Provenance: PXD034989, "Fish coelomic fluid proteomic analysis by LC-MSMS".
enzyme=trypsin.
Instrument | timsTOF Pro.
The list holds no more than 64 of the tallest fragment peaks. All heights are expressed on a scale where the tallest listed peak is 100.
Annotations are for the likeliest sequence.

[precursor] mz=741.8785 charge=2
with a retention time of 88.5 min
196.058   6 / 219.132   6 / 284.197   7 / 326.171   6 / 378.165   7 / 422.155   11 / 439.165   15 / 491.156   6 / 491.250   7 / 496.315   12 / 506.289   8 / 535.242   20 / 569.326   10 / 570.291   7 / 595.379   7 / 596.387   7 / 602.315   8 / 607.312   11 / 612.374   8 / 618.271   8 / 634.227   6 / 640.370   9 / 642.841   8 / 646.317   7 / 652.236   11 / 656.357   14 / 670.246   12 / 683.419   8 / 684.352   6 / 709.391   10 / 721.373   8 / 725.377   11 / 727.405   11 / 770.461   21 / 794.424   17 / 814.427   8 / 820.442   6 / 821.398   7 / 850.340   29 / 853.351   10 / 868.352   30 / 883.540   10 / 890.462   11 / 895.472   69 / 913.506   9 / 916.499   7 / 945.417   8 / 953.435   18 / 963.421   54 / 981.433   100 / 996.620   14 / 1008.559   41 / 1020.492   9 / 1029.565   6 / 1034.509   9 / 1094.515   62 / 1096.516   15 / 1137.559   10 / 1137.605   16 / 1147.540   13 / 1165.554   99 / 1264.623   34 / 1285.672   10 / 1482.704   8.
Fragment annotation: 219.132 is y2, 439.165 is b4, 670.246 is b7, 868.352 is b9, 981.433 is b10, 1094.515 is b11, 1165.554 is b12, 1264.623 is b13, 652.236 is b7-H2O, 850.340 is b9-H2O, 963.421 is b10-H2O, 1147.540 is b12-H2O, 953.435 is a10, 1137.559 is a12, 284.197 is internal-LAV, 496.315 is internal-PTLLA, 595.379 is internal-PTLLAV
Leading candidate: MGYSSGSPTLLAVIS [50%] / MGYSSGSPTLLAVLS [50%]